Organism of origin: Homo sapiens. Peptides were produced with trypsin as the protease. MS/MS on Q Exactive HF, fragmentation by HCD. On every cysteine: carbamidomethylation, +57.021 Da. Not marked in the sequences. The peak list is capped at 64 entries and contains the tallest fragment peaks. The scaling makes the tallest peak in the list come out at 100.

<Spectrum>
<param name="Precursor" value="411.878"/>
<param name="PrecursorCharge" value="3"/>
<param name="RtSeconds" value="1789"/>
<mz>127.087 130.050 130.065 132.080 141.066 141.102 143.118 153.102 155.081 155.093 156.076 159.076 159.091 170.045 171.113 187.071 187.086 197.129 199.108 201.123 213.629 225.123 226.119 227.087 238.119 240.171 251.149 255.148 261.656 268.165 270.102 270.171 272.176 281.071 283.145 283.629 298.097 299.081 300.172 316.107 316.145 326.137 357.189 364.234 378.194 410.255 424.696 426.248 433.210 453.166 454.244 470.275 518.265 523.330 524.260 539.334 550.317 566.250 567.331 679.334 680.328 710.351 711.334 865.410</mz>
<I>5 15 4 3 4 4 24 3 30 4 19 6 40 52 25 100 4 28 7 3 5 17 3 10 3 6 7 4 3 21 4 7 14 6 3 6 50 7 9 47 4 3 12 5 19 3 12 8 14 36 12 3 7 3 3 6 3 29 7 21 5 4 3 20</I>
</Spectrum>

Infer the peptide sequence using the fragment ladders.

The neutral mass of the precursor (m/z 411.878, 3+) is 1232.612 Da.

y series read C-terminus first; origin at water plus a proton (19.018):
y1 156.076: +137.058 = H
y2 316.107: +160.031 = C(+57.02)
y3 453.166: +137.059 = H
y4 566.250: +113.084 = L/I
y5 679.334: +113.084 = L/I
y6 865.410: +186.076 = W
Last y ion to MH+: 368.21 = an unread stretch

Reading, N- to C-terminus: {368.21}WLLHCH (unresolved stretches are given as masses). Read L as L or I.

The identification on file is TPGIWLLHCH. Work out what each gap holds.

368.21 = TPGI (calculated 368.206)
Total: 1232.612 Da calculated, 1232.612 Da from the precursor.

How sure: 0.99
What each peak is:
156.076 y1
316.107 y2
453.166 y3
227.087 y3²⁺
566.250 y4
283.629 y4²⁺
679.334 y5
865.410 y6
433.210 y6²⁺
518.265 y8²⁺
378.194 y9³⁺
199.108 b2
298.097 y2-H2O
238.119 b3-H2O
171.113 a2
268.165 internal PGI
357.189 internal GIW
364.234 internal LLH
454.244 internal PGIW
470.275 internal GIWL
550.317 internal WLLH
567.331 internal PGIWL
159.091 imm. W